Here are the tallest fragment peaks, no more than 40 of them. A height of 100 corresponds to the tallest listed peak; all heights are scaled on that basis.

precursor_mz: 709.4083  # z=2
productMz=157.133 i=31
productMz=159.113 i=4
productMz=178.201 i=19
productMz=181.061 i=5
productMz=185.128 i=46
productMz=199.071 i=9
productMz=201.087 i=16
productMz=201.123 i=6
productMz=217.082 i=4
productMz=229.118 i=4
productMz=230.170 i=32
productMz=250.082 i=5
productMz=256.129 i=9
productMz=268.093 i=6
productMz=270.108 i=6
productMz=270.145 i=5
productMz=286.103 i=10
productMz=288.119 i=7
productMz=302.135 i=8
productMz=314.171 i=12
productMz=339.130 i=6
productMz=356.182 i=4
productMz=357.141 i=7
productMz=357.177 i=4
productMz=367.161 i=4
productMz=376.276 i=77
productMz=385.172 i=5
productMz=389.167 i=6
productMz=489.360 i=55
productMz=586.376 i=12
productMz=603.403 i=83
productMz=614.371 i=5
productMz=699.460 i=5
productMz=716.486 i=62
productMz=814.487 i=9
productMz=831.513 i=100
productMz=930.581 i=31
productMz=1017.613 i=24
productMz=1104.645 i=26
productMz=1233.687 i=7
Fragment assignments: {"y1 +K[TMT6plex]": 376.276, "y2 +L": 489.360, "y3 +N": 603.403, "y4 +L": 716.486, "y5 +D": 831.513, "y6 +V": 930.581, "y7 +S": 1017.613, "y8 +S": 1104.645, "y9 +E": 1233.687, "b2 +LA": 185.128, "b3 +E": 314.171, "y3-NH3": 586.376, "y4-NH3": 699.460, "y5-NH3": 814.487, "a2": 157.133, "int ES-H2O": 199.071, "int AE": 201.087, "int DL-CO": 201.123, "int ES": 217.082, "int DL": 229.118, "int AES-H2O": 270.108, "int AES": 288.119, "int SVD": 302.135, "int SSVD": 389.167, "tag ion": 230.170}
Leading candidate: LAESSVDLNLK[TMT6plex]
P(correct): 0.99
Runners-up: n/a
Modifications: a TMT 6/10/11-plex tag on K11; Precursor error: -0.5 ppm; Intensity explained: 87%; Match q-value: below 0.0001; Residues the ladder does not order: L1-A2

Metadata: The origin of the sample is Mus musculus. Protein cleavage by trypsin. Measured on Orbitrap Fusion Lumos (HCD).